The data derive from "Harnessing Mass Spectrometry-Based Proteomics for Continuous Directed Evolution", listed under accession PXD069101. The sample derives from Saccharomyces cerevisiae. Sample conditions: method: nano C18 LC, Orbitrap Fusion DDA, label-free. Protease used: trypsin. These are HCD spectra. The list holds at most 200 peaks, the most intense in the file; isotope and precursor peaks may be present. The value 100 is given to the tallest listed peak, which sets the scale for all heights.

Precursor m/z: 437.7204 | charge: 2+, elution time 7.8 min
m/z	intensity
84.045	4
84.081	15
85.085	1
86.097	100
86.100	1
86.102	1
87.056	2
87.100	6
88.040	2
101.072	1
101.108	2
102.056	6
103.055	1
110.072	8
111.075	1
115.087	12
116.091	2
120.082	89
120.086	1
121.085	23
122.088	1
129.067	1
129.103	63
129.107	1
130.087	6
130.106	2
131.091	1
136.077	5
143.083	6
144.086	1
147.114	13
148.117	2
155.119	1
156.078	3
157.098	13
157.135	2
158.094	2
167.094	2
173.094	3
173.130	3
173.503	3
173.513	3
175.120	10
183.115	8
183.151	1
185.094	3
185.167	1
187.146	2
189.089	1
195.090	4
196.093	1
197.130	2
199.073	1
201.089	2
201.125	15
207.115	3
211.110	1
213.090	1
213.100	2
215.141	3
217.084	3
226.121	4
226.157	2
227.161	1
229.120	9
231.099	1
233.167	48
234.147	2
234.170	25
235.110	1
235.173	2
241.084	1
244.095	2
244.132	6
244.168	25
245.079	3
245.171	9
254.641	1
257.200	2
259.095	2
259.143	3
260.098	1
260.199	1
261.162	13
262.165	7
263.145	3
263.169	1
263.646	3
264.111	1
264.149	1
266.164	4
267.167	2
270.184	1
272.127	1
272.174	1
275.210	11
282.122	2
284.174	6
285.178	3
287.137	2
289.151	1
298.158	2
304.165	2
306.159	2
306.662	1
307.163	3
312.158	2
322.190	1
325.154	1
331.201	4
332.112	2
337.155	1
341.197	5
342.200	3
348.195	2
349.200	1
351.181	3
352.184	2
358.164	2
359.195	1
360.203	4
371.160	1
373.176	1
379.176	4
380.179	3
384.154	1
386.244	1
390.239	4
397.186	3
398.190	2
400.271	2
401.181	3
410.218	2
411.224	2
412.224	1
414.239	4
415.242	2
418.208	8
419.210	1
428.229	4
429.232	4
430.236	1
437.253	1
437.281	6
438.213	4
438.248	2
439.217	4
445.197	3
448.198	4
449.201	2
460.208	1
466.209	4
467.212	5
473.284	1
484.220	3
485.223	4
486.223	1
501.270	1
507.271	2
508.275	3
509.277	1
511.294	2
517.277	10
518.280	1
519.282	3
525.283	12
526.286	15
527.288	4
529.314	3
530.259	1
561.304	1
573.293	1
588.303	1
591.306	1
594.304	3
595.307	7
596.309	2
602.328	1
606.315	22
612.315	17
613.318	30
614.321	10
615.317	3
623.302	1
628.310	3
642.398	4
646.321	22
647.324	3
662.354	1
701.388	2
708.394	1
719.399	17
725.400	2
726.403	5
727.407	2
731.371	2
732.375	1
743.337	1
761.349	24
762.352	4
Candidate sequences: {"LDEVNER": "70%"}
Fragment ions:
84.045: imm(E-H2O)
86.097: imm(L/I)
87.056: imm(N)
88.040: imm(D)
102.056: imm(E)
158.094: y1-NH3
175.120: y1
201.125: a2
211.110: b2-H2O
229.120: b2
259.143: y4(2+)
287.137: y2-NH3
304.165: y2
358.164: b3
401.181: y3-NH3
418.208: y3
419.210: y3 13C
517.277: y4
518.280: y4 13C
628.310: y5-H2O
646.321: y5
647.324: y5 13C
743.337: y6-H2O
761.349: y6
762.352: y6 13C